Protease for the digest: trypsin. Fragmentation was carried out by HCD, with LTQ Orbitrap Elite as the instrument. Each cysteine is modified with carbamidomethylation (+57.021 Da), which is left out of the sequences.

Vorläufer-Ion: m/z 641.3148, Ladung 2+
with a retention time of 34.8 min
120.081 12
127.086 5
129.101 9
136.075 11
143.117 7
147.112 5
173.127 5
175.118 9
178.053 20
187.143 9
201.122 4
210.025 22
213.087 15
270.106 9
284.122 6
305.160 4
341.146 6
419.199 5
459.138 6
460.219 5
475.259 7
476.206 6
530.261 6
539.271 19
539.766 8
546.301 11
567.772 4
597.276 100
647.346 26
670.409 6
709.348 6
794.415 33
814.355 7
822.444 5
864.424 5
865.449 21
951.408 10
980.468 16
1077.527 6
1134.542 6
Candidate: FGPDAFTAQATR (0.99)
Calculated monoisotopic mass: 1280.6149 Da | Intensity explained: 41% | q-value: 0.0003 | Residues whose order the peaks leave open: Q9-T11
Marked peaks:
- 794.415: y7
- 647.346: y6
- 865.449: y8
- 539.271: y10++
- 980.468: y9
- 120.081: imm F
- 546.301: y5
- 270.106: int. GPD
- 175.118: y1
- 475.259: y4
- 1134.542: y11
- 1077.527: y10
- 284.122: int. PDA
- 341.146: int. GPDA
- 530.261: y10-H2O++
- 567.772: y11++